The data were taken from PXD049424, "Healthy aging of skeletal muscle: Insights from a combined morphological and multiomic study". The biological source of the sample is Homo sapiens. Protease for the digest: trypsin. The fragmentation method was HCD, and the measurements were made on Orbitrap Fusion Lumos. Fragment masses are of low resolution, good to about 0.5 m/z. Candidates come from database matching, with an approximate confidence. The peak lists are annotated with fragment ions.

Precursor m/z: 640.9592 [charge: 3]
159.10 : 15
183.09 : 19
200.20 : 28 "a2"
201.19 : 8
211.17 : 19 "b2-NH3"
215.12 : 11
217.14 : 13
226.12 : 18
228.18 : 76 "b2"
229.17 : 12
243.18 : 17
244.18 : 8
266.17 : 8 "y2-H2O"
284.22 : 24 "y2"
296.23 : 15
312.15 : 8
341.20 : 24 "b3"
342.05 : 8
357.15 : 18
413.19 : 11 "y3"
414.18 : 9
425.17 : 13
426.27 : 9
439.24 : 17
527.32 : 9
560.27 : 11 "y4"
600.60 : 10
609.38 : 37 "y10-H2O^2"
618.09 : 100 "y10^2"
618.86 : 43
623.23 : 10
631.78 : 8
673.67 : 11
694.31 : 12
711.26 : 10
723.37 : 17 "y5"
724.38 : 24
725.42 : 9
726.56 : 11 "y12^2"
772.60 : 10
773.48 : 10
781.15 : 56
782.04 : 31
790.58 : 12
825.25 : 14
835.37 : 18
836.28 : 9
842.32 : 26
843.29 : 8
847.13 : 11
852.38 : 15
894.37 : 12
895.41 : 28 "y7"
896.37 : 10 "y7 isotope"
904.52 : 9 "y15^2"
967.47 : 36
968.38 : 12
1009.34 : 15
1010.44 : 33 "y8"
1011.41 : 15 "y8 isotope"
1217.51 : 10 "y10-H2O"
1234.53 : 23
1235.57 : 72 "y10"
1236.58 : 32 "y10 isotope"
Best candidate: INLESEPQDGN(deam)YFEHK 55%; alternatively INLESEPQ(deam)DGNYFEHK 35%
From protein: PDZ and LIM domain protein 3 (PDLIM3, Q53GG5)
Residues: 103-118
Protein's organism: Homo sapiens
Observed mass: 1919.856 Da